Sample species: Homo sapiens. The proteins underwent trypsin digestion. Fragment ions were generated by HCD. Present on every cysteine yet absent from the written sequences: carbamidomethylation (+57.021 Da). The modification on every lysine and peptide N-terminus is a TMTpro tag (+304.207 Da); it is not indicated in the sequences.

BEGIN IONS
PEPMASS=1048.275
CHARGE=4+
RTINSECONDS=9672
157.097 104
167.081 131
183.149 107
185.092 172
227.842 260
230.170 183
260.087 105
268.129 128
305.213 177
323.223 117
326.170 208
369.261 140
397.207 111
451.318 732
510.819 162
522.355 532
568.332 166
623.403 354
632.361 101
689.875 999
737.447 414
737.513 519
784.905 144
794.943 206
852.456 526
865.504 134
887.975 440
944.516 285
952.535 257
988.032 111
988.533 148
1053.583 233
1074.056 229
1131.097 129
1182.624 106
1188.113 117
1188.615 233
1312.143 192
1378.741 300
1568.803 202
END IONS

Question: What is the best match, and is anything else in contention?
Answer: KPADDQDPIDALSGDLDSCPSTTETSQNTAK, 0.99

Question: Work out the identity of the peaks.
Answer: 689.875 = b7++, 451.318 = y1, 522.355 = y2, 852.456 = b10++, 737.513 = b1, 887.975 = b11++, 737.447 = y4, 623.403 = y3, 1378.741 = b7, 944.516 = b12++, 952.535 = y6, 1053.583 = y7, 1188.615 = b17++ isotope, 1074.056 = b15++, 326.170 = DPI internal, 794.943 = b9++, 1568.803 = y12, 305.213 = whole tag, 185.092 = PS internal, 568.332 = b5++, 510.819 = b4++, 988.533 = b13++ isotope, 784.905 = y12++, 369.261 = b1++, 865.504 = y5, 167.081 = PS-H2O internal, 1188.113 = b17++, 397.207 = PIDA internal, 988.032 = b13++, 1182.624 = y8, 260.087 = SGD internal, 157.097 = PS-CO internal, 632.361 = b6++

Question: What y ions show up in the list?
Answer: y1, y2, y3, y4, y5, y6, y7, y8 and y12.

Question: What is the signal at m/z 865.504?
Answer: That's y5 at m/z 865.504, in other words the last 5 residues (QNTAK), charge 1+.